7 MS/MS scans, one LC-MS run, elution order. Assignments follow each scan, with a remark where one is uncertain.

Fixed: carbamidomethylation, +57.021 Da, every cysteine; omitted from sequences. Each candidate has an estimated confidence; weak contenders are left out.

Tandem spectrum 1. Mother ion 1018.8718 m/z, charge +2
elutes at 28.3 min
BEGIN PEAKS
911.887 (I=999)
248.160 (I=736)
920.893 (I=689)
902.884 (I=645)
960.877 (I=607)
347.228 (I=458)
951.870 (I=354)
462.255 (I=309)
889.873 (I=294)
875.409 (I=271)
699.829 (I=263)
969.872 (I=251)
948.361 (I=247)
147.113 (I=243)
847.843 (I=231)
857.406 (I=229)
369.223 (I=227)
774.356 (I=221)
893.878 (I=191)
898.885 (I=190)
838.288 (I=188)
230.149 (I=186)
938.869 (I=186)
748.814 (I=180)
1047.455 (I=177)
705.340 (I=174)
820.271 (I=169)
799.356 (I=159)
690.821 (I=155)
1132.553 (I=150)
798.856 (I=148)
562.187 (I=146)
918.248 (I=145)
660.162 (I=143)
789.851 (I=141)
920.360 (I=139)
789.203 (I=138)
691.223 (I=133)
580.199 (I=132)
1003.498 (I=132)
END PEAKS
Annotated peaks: y1 at 147.113, y2-H2O at 230.149, y2 at 248.160, y3 at 347.228, y4 at 462.255, b5-H3PO4 at 580.199, b5-H2O at 660.162, y12-H3PO4^2 at 699.829, y6 at 705.340, y12^2 at 748.814, y7-H3PO4 at 774.356, b6-H2O at 789.203, b7-H3PO4 at 838.288, y14-H3PO4^2 at 847.843, y8-H3PO4 at 875.409, b7-H2O at 918.248, precursor-H3PO4^2 at 969.872, y9-H3PO4 at 1003.498, y10-H3PO4 at 1132.553
Top candidate: EDT[+79.9663]DHEEKTS[+79.9663]NEDVTK [85%] / EDT[+79.9663]DHEEKT[+79.9663]SNEDVTK [15%]
Calculated mass: 2035.7297 Da
Intensity explained: 42%
Neutral mass: 2035.729 Da

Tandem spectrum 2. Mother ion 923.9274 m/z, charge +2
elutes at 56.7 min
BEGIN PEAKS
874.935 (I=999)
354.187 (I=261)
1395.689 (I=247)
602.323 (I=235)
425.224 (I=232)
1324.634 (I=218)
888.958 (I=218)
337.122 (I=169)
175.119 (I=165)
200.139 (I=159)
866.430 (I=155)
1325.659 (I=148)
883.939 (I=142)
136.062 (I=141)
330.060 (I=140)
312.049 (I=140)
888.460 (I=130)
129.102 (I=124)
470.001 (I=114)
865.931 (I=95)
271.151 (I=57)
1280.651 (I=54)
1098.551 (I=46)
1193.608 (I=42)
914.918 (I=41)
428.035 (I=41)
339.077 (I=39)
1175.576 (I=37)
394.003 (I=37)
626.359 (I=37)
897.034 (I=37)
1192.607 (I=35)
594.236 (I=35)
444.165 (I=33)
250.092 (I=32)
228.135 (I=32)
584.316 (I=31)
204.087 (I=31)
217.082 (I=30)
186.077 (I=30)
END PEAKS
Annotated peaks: y1 at 175.119, ES internal at 217.082, b2 at 271.151, b3-H3PO4 at 354.187, b4-H3PO4 at 425.224, y6 at 626.359, precursor-H3PO4^2 at 874.935, precursor-H2O^2 at 914.918, y11 at 1098.551, y13 at 1324.634, y14 at 1395.689
Top candidate: RNT[+79.9663]APEAQESGPPSGLR [90%]
Calculated mass: 1845.8371 Da
Intensity explained: 47%
Neutral mass: 1845.840 Da

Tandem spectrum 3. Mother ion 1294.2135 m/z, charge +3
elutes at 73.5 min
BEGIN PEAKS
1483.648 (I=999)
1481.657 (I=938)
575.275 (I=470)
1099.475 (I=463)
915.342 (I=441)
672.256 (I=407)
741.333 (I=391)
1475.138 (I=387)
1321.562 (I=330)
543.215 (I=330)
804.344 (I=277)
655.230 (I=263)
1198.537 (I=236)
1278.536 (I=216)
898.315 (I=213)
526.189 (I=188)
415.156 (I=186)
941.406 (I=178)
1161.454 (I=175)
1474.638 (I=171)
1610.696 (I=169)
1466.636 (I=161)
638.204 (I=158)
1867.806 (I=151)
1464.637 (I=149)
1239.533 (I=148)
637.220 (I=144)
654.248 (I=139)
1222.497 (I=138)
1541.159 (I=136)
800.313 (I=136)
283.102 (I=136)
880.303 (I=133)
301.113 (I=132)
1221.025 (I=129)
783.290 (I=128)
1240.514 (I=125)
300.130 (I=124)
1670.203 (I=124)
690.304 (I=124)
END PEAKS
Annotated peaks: b3-H2O at 283.102, QGN internal at 300.130, b3 at 301.113, b4 at 415.156, b5-NH3 at 526.189, b5 at 543.215, y5 at 575.275, b6-H2O at 654.248, b6-NH3 at 655.230, b6 at 672.256, y6 at 690.304, y14^2 at 741.333, b7-NH3 at 783.290, b7 at 800.313, y7 at 804.344, b8-NH3 at 898.315, b8 at 915.342, y8 at 941.406, y10 at 1099.475, y11 at 1198.537, y22^2 at 1221.025, b11-NH3 at 1222.497, b11 at 1239.533, b22-NH3^2 at 1240.514, y24^2 at 1321.562, y14-NH3 at 1464.637, y27-H2O^2 at 1474.638, y27-NH3^2 at 1475.138, y14 at 1481.657, y27^2 at 1483.648, y28^2 at 1541.159, y15 at 1610.696
Top candidate: DQGNQEQDPNISNGEEEEEKEPGEVGTHNDNQEGK [99%]
Calculated mass: 3879.6175 Da
Intensity explained: 87%
Neutral mass: 3879.619 Da

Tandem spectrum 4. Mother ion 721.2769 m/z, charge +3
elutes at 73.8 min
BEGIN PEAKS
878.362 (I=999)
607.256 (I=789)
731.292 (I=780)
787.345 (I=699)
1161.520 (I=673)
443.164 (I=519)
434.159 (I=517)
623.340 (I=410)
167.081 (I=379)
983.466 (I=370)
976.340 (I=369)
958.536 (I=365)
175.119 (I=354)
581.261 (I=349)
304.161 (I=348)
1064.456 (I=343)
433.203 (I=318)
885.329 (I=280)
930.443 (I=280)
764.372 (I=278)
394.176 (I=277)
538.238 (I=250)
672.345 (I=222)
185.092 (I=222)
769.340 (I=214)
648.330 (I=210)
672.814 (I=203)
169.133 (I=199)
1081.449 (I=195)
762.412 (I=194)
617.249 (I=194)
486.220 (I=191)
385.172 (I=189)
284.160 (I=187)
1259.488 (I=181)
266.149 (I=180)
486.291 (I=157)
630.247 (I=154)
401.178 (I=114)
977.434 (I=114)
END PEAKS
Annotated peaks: PS-H2O internal at 167.081, y1 at 175.119, PS internal at 185.092, PSV-H2O internal at 266.149, PSV internal at 284.160, y2 at 304.161, b3 at 401.178, y3 at 433.203, b7-H2O^2 at 443.164, b4 at 538.238, y10-H3PO4^2 at 581.261, b5-H3PO4 at 607.256, y5-H3PO4 at 617.249, y10^2 at 630.247, y6-H3PO4 at 731.292, y7-H3PO4 at 878.362, b7-H2O at 885.329, y7 at 976.340, y8-H3PO4 at 977.434, y9-H3PO4 at 1064.456, y10-H3PO4 at 1161.520, y10 at 1259.488
Top candidate: ERDHS[+79.9663]PTPSVFNS[+79.9663]DEER [98%]
Calculated mass: 2160.8151 Da
Intensity explained: 61%
Neutral mass: 2160.809 Da

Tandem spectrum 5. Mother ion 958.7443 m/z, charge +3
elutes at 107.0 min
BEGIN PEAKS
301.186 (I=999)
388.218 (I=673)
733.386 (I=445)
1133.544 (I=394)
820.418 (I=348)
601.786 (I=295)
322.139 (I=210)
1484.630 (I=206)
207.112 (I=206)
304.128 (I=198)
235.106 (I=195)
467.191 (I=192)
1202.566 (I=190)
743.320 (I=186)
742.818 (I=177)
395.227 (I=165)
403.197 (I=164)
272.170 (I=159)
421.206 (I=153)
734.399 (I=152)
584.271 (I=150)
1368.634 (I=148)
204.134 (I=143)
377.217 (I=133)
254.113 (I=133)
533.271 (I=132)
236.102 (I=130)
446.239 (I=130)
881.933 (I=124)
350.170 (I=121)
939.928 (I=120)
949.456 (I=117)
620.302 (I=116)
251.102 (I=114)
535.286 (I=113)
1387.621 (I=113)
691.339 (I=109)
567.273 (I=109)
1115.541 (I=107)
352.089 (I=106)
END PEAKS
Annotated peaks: y2 at 204.134, a2 at 207.112, b2 at 235.106, YS internal at 251.102, y3 at 301.186, b3-H2O at 304.128, b3 at 322.139, SYV internal at 350.170, SS[+79.9663]P internal at 352.089, y4 at 388.218, PPLS internal at 395.227, SYVA internal at 421.206, b4-H2O at 467.191, y5 at 535.286, y11^2 at 567.273, b5 at 584.271, y12-H3PO4^2 at 601.786, y7 at 733.386, y14^2 at 742.818, y14^2 iso1 at 743.320, y8 at 820.418, y18^2 at 939.928, y9 at 949.456, y11-H2O at 1115.541, y11 at 1133.544, y12-H3PO4 at 1202.566, y14 at 1484.630
Top candidate: AYSYVASSS[+79.9663]PPLSPSS[+79.9663]PSESPTFSPGK [60%] / AYSYVAS[+79.9663]SSPPLSPSS[+79.9663]PSESPTFSPGK [20%] / AYSYVASS[+79.9663]SPPLSPSS[+79.9663]PSESPTFSPGK [15%]
Neutral mass: 2873.211 Da

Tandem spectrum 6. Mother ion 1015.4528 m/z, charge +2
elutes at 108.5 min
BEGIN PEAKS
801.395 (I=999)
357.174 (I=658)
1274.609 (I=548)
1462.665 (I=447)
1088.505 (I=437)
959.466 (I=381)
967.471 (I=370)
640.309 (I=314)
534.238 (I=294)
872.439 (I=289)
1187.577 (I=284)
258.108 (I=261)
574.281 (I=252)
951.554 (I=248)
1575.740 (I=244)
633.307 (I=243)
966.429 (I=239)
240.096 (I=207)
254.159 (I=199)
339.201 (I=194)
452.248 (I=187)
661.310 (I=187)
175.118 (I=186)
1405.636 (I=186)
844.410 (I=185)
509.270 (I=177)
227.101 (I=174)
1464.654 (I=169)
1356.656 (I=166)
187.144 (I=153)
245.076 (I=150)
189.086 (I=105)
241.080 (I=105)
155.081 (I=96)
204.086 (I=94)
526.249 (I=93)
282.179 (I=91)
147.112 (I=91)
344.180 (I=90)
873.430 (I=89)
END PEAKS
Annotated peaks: y1 at 147.112, b2 at 189.086, b3-H3PO4 at 258.108, APAV internal at 339.201, b4-H3PO4 at 357.174, PAVEE internal at 526.249, y4 at 534.238, y5 at 633.307, y7 at 801.395, b9-H3PO4 at 844.410, y8 at 872.439, y9 at 959.466, y10 at 1088.505, y11 at 1187.577, y12 at 1274.609, y13 at 1405.636, y14 at 1462.665, y15 at 1575.740
Top candidate: TSS[+79.9663]VLGMSVESAPAVEEEK [90%]
Calculated mass: 2028.8963 Da
Intensity explained: 60%
Neutral mass: 2028.891 Da

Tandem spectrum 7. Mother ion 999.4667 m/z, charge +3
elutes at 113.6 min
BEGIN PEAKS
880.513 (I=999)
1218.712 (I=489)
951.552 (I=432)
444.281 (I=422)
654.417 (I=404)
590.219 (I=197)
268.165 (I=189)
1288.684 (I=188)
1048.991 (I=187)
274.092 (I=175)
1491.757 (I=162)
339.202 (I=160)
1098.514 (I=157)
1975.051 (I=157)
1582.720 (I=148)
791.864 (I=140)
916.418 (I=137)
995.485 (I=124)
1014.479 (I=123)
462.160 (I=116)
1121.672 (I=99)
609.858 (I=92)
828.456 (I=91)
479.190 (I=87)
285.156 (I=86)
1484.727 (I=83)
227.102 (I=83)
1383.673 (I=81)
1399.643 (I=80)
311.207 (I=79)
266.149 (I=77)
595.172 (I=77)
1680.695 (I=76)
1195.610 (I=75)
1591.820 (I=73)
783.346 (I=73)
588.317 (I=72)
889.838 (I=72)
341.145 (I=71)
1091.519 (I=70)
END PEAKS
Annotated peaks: PE internal at 227.102, PGL internal at 268.165, PGLA internal at 339.202, y4 at 444.281, y12^2 at 609.858, y6 at 654.417, b14-H3PO4^2 at 783.346, y8 at 880.513, b15^2 at 889.838, y9 at 951.552, y12 at 1218.712, b15-H3PO4 at 1680.695
Top candidate: AELKKGS[+79.9663]SEES[+79.9663]LDEDPGLAPEPLPTVK [30%] / AELKKGSS[+79.9663]EES[+79.9663]LDEDPGLAPEPLPTVK [30%] / AELKKGS[+79.9663]S[+79.9663]EESLDEDPGLAPEPLPTVK [25%]
Neutral mass: 2995.378 Da

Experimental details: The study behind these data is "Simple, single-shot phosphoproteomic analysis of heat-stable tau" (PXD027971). Organisms in this study: Macaca mulatta and Rattus norvegicus. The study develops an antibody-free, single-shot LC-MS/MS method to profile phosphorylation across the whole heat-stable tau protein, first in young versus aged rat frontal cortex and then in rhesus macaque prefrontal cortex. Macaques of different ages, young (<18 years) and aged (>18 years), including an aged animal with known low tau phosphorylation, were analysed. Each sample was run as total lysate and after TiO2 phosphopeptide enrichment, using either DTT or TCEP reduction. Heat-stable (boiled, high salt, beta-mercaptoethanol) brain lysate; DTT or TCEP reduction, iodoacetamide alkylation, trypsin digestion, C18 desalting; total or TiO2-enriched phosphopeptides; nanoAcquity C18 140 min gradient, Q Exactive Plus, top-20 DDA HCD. Conditions of this sample: material: dorsolateral prefrontal cortex; time: 15.5 years of age; age group: young; extract: heat-stable fraction, TiO2 phosphopeptide enrichment. Digested with trypsin.